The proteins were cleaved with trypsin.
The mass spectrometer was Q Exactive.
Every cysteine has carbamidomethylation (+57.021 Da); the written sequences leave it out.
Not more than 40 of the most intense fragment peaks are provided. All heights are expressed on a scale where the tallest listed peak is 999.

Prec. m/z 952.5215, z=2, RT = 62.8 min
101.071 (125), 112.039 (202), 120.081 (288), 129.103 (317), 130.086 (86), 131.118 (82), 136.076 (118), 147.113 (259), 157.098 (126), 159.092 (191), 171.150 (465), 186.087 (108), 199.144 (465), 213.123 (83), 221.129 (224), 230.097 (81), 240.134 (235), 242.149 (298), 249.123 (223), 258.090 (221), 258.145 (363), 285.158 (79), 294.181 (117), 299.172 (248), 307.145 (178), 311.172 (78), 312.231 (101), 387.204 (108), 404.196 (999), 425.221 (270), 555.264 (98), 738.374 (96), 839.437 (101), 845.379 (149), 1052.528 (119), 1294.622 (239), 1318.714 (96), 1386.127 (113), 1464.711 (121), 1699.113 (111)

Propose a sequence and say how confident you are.
VVIQGLGNAGGVTAELMFK
Est. probability: 0.99
Other contenders: none found

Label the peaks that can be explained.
[(101.071, "immonium Q"), (120.081, "immonium F"), (129.103, "y1-H2O"), (130.086, "y1-NH3"), (147.113, "y1"), (171.150, "a2"), (186.087, "int(AGG)"), (199.144, "b2"), (240.134, "int(GVT-H2O)"), (258.145, "int(GVT)"), (294.181, "y2"), (299.172, "int(IQG)"), (312.231, "b3"), (425.221, "y3"), (738.374, "y6"), (839.437, "y7"), (1052.528, "y10"), (1294.622, "y13")]

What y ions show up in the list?
y1, y2, y3, y6, y7, y10 and y13.

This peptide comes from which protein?
Glutamate dehydrogenase (gdhA, S6A4N9, Treponema pedis), residues 211 to 229.